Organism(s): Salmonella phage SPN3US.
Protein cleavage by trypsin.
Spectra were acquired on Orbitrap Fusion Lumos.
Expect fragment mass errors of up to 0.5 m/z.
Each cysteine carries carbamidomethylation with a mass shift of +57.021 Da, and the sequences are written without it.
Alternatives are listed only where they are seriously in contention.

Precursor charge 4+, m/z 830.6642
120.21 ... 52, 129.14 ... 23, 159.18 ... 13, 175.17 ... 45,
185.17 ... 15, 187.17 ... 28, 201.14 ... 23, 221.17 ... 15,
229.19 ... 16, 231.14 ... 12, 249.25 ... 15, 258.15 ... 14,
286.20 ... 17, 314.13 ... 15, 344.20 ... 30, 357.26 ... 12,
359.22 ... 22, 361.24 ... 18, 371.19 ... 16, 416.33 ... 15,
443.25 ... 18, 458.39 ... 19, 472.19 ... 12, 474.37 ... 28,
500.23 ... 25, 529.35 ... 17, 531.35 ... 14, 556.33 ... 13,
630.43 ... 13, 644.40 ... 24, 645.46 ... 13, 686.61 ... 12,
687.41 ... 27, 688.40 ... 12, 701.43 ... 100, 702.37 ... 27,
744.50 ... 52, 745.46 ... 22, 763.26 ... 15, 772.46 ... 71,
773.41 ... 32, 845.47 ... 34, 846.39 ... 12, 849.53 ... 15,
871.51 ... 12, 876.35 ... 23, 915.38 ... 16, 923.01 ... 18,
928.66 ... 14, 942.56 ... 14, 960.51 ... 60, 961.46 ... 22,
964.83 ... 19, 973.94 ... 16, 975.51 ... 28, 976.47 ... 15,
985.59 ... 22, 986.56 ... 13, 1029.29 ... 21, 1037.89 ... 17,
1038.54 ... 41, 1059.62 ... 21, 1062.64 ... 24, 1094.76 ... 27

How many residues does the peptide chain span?
The peptide has 31 residues.

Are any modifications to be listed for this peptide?
Modifications to report: none.

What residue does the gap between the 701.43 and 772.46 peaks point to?
The residue mass of alanine (A) is 71.04, which matches the gap of 71.03.

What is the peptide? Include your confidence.
FTLEDADALRQHDANFTELFGGVAGGLIADR
Match confidence: confident, 99%

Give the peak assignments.
- 120.21: imm(F)
- 175.17: y1+
- 221.17: a2+
- 231.14: b2-H2O+
- 249.25: b2+
- 344.20: b3-H2O+ or y3-NH3+
- 361.24: y3+
- 474.37: y4+
- 644.40: y6+
- 645.46: y6+ 13C
- 701.43: y7+
- 702.37: y7+ 13C
- 772.46: y8+
- 773.41: y8+ 13C
- 845.47: b8-H2O+
- 846.39: b8-H2O+ 13C
- 849.53: b15++
- 871.51: y9+
- 923.01: b16++
- 928.66: y10+
- 973.94: b17++
- 985.59: y11+
- 986.56: y11+ 13C
- 1094.76: y21++ or b19++